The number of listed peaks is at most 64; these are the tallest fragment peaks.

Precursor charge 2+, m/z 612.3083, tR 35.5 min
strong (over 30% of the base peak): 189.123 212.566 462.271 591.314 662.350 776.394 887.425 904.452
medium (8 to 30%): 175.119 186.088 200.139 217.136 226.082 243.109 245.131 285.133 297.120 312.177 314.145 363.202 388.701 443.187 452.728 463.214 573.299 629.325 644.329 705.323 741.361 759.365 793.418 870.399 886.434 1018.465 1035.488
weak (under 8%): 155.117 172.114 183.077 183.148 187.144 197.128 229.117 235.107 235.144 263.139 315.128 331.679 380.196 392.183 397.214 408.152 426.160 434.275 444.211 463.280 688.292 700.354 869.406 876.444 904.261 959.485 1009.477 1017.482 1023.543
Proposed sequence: KAYVEANQMLG
Conf.: secure, 99%
Modified residues: none | Chemical formula: C53H86N14O17S | Calculated mass: 1222.6016 Da | Precursor error: +0.4 ppm | Matched intensity: 73% | Cleavages seen: 8 of 10 | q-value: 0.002 | Protein match: Pyruvate carboxylase, mitochondrial (PC, P11498) | Location: 892-902 | Cleavage: one end was not made by the enzyme | Residues whose order the peaks leave open: K1-A2, L10-G11
Labelled peaks:
| m/z | ion |
|---|---|
| 186.088 | internal AN |
| 189.123 | y(2) |
| 200.139 | b(2) |
| 217.136 | internal ML-CO |
| 229.117 | internal VE |
| 235.107 | internal AY |
| 235.144 | internal YV-CO |
| 243.109 | internal NQ |
| 245.131 | internal ML |
| 263.139 | internal YV |
| 297.120 | internal EAN-H2O |
| 314.145 | internal ANQ |
| 315.128 | internal EAN |
| 331.679 | b(6)++ |
| 363.202 | b(3) |
| 388.701 | b(7)++ |
| 392.183 | internal YVE |
| 434.275 | a(4) |
| 443.187 | internal EANQ |
| 444.211 | b(8)-NH3++ |
| 452.728 | b(8)++ |
| 462.271 | b(4) |
| 573.299 | b(5)-H2O |
| 591.314 | b(5) |
| 662.350 | b(6) |
| 759.365 | b(7)-NH3 |
| 776.394 | b(7) |
| 886.434 | b(8)-H2O |
| 887.425 | b(8)-NH3 |
| 904.452 | b(8) |
| 1017.482 | b(9)-H2O |
| 1018.465 | b(9)-NH3 |
| 1035.488 | b(9) |

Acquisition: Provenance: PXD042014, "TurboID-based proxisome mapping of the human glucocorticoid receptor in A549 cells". This one is from Homo sapiens. Sample details: strain: A549; material: cells; extract: streptavidin pull-down of biotinylated proteins. Protease: trypsin. These are HCD spectra acquired on Q Exactive HF.